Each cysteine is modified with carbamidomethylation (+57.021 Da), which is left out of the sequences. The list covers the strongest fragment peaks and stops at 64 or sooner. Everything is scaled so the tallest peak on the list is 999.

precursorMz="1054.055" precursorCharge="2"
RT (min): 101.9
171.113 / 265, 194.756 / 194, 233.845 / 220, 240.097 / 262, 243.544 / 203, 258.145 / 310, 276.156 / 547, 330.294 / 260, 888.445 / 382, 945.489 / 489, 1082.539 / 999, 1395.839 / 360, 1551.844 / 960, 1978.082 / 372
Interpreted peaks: 276.156: y(2) +EK | 945.489: y(8) | 1082.539: y(9) +H | 1551.844: y(14) | 171.113: b(2) +AV | 258.145: y(2)-H2O
Leading candidate: AVEQGASGLLVHEENALIEK
Confidence: 0.90
Modified residues: none | Theoretical neutral mass: 2106.0957 Da | Bonds covered: 5 of 19 | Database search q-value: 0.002 | Neutral mass: 2106.095 Da | Order not shown by the fragments: A1-V2, E3-A6, S7-V11, E13-I18, E19-K20

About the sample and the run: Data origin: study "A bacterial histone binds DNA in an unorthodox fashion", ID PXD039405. Recorded for this sample: organism: Bdellovibrio bacteriovorus; material: cells; extract: whole cell extract; method: Q Exactive, HCD, 120 min gradient. Protease for the digest: trypsin. Fragmentation technique: HCD.